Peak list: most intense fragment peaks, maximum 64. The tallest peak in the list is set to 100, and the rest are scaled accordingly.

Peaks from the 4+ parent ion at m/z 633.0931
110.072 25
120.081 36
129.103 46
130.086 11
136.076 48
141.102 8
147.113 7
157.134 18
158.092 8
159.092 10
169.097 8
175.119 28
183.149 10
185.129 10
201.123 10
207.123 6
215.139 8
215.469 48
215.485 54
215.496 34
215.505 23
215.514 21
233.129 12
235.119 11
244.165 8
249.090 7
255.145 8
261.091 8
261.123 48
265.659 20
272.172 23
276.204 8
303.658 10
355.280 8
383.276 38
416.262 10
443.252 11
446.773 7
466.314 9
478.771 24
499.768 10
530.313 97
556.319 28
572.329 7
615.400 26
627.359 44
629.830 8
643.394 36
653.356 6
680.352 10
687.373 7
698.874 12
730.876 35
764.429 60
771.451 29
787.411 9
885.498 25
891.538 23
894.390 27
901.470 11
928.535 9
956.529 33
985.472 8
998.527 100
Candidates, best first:
* RLLM(ox)LQNALTTM(ox)LPHHAGLNPR, probability 0.99
Chemical formula: C109H185N35O30S2 | Monoisotopic mass: 2528.3468 Da | Precursor error: -1.4 ppm | Bond coverage: 15 of 21 | Protein match: Cleavage and polyadenylation specificity factor subunit 1 (CPSF1, Q10570) | Position in protein: 1358-1379 | Species: Homo sapiens | Measured neutral mass: 2528.343 Da
Assigned peaks:
m/z 175.12: y1
m/z 272.17: y2
m/z 556.32: y5
m/z 627.36: y6
m/z 901.47: y8
m/z 998.53: y9
m/z 499.77: y9(2+)
m/z 629.83: y11(2+)
m/z 680.35: y12(2+)
m/z 730.88: y13(2+)
m/z 787.41: y14(2+)
m/z 383.28: b3
m/z 530.31: b4
m/z 265.66: b4(2+)
m/z 643.39: b5
m/z 771.45: b6
m/z 885.50: b7
m/z 443.25: b7(2+)
m/z 956.53: b8
m/z 478.77: b8(2+)
m/z 158.09: y1-NH3
m/z 255.15: y2-NH3
m/z 698.87: y13-CH4SO(2+)
m/z 466.31: b4-CH4SO
m/z 355.28: a3
m/z 615.40: a5
m/z 928.54: a8
m/z 157.13: internal AL-CO
m/z 185.13: internal AL
m/z 207.12: internal PH-CO
m/z 215.14: internal LT
m/z 235.12: internal PH
m/z 249.09: internal TM(ox)
m/z 110.07: imm. H

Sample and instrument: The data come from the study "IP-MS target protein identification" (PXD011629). Conditions of this sample: material: SDS-PAGE gel band of immunoprecipitate; treatment: immunoprecipitation with monoclonal antibody; extract: antibody pull-down, in-gel digest. For digestion, trypsin was used. Precursor fragmentation: HCD.